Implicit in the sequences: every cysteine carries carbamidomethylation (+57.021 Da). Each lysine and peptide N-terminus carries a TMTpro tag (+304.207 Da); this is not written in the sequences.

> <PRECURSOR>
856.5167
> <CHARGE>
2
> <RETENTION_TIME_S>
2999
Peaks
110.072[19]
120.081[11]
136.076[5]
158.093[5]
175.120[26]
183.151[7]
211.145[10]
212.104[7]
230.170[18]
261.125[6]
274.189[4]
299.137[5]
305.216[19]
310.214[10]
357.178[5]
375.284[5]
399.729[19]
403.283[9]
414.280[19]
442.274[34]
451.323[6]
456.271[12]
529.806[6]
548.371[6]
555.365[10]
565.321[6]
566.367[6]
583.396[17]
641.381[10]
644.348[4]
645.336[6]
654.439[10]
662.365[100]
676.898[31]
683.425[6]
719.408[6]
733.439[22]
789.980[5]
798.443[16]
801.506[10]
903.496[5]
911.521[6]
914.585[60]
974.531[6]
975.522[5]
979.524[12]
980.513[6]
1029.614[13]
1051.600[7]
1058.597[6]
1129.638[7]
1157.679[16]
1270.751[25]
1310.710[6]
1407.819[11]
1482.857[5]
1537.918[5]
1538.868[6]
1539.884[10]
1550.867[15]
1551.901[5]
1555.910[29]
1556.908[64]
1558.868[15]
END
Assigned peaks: immonium H = 110.072, immonium F = 120.081, y1-NH3 = 158.093, y1 = 175.120, y2 = 274.189, tag ion = 305.216, int(PLV) = 310.214, int(LQD) = 357.178, a1 = 414.280, b1 = 442.274, b6++ = 529.806, b2 = 555.365, b7++ = 565.321, y5-NH3 = 566.367, y5 = 583.396, y6 = 654.439, b3 = 683.425, b4 = 798.443, y7 = 801.506, b5 = 911.521, y8 = 914.585, y9 = 1029.614, b6 = 1058.597, b7 = 1129.638, y10 = 1157.679, y11 = 1270.751, b11 = 1537.918
Proposed peptide: HLQDLFAPLVVR
Chance of being right: 99%
Close rivals: none close
Theoretical neutral mass: 1711.0106 Da
Error: +4.8 ppm
Backbone bonds with an ion: 9 of 11
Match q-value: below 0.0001
Protein: Calcium-dependent secretion activator 1 (Cadps, Q80TJ1)
Protein positions: 974-985
Residues whose order the peaks leave open: P8-V10

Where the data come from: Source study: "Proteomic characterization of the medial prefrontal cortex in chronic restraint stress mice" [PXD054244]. The sample analysed here came from Mus musculus. Experimental condition: material: medial prefrontal cortex. Enzymatic digestion was performed using trypsin. Data were collected on Orbitrap Fusion Lumos.